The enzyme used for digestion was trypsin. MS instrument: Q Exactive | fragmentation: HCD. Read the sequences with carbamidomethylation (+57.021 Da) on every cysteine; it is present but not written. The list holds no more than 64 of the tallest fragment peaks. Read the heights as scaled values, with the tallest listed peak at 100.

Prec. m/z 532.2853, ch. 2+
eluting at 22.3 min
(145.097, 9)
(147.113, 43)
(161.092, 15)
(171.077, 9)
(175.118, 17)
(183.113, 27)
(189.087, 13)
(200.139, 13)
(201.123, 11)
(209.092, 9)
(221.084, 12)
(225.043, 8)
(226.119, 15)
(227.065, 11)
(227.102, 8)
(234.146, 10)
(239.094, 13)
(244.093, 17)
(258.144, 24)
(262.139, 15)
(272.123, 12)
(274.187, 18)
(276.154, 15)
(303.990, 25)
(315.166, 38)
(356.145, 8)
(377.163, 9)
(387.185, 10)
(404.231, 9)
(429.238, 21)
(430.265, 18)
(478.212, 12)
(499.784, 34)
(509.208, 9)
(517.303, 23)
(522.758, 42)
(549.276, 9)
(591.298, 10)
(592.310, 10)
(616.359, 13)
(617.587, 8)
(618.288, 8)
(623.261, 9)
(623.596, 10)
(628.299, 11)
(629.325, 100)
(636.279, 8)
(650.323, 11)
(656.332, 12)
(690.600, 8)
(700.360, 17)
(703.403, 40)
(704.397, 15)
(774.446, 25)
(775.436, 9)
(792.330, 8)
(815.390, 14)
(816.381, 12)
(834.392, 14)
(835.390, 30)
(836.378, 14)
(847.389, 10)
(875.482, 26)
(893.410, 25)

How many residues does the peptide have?
The peptide has 11 residues.

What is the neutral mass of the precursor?
Using (m/z − 1.00728) × 2, the mass is 1062.556 Da.

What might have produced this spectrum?
* TSTASVSPVSK	secure, 99%

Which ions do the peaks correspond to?
y1 147.113 | a2 161.092 | b2-H2O 171.077 | b2 189.087 | y2 234.146 | int ASV 258.144 | a3 262.139 | b3-H2O 272.123 | y9-H2O²⁺ 429.238 | y4 430.265 | y5 517.303 | y6 616.359 | y7 703.403 | y8 774.446 | y9 875.482